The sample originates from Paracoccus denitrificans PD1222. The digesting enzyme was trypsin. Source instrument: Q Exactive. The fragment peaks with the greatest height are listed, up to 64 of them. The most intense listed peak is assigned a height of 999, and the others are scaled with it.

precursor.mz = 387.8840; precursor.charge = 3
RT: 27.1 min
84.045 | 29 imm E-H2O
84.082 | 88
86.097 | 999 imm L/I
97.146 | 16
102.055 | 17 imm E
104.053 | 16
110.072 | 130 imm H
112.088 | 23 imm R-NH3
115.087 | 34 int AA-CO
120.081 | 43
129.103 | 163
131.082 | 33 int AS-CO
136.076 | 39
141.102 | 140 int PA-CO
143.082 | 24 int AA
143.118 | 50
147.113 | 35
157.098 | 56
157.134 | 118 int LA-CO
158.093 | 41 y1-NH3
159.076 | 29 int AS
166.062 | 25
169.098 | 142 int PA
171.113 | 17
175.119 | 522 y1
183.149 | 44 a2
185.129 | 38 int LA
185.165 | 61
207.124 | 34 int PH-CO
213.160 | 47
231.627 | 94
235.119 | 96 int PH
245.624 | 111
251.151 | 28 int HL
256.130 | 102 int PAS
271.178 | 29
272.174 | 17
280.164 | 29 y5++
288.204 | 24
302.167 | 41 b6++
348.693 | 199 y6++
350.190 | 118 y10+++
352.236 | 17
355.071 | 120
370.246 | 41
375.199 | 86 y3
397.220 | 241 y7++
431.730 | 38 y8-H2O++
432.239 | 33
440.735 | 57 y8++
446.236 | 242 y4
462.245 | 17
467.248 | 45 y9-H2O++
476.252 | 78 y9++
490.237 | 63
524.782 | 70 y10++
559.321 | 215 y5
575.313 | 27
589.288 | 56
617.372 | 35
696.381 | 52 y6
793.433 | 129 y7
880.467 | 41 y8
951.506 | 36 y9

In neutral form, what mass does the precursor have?
Evaluating 3 × (m/z − 1.00728) gives 1160.630 Da.

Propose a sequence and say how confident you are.
LPASPHLAAER (almost certain)